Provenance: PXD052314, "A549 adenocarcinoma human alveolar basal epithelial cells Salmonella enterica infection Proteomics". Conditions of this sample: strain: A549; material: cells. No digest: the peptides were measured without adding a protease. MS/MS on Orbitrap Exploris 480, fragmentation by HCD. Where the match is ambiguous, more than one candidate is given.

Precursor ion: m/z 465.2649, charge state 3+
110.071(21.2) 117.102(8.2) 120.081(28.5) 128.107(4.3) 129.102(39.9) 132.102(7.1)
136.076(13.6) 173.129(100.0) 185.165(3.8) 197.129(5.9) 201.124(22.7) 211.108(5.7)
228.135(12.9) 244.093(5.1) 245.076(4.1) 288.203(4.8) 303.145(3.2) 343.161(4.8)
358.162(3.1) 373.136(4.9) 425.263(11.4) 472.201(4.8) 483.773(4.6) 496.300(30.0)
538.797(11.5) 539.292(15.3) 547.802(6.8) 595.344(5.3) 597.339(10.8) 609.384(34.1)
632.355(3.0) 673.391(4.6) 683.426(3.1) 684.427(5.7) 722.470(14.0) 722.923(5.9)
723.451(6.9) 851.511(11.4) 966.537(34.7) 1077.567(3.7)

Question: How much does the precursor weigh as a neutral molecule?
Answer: (m/z − 1.00728) × 3 = 1392.773 Da.

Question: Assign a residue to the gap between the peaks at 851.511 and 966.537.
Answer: Spacing 115.026 -> aspartate (D), residue mass 115.027.

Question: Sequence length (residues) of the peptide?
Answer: A total of 12 residues.

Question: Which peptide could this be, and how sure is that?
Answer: SIVQDEILAHRL 99%

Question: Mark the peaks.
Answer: 132.102 y1, 288.203 y2, 425.263 y3, 496.300 y4, 609.384 y5, 722.470 y6, 851.511 y7, 966.537 y8, 483.773 y8^2, 547.802 y9^2, 597.339 y10^2, 201.124 b2, 1077.567 y9-NH3, 538.797 y9-H2O^2, 539.292 y9-NH3^2, 173.129 a2, 228.135 int(VQ), 244.093 int(QD), 245.076 int(DE), 343.161 int(VQD), 358.162 int(DEI), 373.136 int(QDE), 472.201 int(VQDE), 110.071 H immonium